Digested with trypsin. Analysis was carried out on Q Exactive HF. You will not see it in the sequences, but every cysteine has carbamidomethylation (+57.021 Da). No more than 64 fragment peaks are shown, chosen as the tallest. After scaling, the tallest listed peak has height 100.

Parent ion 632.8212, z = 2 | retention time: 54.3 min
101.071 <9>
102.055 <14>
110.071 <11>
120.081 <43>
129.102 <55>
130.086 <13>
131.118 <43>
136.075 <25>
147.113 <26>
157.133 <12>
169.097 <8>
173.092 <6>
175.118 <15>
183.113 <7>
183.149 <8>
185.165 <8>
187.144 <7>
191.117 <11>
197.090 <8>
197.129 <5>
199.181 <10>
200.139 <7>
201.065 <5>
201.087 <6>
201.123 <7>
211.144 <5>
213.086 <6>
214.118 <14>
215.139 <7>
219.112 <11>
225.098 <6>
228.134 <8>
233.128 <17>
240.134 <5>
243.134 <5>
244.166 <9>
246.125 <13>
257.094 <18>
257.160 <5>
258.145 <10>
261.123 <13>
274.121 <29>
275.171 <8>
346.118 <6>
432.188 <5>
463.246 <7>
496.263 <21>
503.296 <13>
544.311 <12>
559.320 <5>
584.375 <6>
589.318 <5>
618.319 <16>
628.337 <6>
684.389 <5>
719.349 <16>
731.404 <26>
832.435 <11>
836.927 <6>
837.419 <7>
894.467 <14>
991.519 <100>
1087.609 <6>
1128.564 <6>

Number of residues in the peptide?
A total of 10 residues.

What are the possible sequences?
* LCPYLDTINR [confident, 99%]

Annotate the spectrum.
136.075 Y immonium | 175.118 y1 | 246.125 a2 | 274.121 b2 | 496.263 y8(2+) | 503.296 y4 | 618.319 y5 | 731.404 y6 | 894.467 y7 | 991.519 y8

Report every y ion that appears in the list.
y1, y4, y5, y6, y7 and y8.